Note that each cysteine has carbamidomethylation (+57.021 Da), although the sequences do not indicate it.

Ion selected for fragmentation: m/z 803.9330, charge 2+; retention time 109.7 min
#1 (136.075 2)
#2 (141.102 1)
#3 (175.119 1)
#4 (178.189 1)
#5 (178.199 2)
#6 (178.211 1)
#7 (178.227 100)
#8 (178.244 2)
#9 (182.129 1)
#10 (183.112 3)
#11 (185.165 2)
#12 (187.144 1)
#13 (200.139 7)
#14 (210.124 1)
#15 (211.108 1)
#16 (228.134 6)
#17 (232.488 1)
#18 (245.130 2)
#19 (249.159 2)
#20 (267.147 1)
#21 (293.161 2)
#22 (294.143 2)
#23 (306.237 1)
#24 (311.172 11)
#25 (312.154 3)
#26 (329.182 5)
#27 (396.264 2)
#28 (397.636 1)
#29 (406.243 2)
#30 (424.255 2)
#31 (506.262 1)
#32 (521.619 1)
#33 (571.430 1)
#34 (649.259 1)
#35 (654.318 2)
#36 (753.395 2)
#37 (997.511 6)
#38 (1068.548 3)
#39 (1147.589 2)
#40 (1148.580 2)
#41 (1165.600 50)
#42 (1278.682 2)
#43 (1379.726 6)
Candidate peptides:
* QVTIPAPFVASFSSR, 99%
Theoretical neutral mass: 1605.8515 Da
Mass error: -0.0 ppm
Cleavages seen: 8 of 14
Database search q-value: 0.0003
Identified fragments: 175.119 y1; 200.139 a2; 210.124 b2-H2O; 211.108 b2-NH3; 228.134 b2; 245.130 internal PF; 311.172 b3-H2O; 312.154 b3-NH3; 329.182 b3; 424.255 b4-H2O; 654.318 y6; 753.395 y7; 997.511 y9; 1068.548 y10; 1147.589 y11-H2O; 1148.580 y11-NH3; 1165.600 y11; 1278.682 y12; 1379.726 y13

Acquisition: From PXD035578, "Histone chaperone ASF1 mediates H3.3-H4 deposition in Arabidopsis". Organism: Arabidopsis thaliana. Sample details: strain: Col-0; method: IP-MS, 140 min gradient, Orbitrap. The sample was digested using trypsin. The experiment used HCD for fragmentation.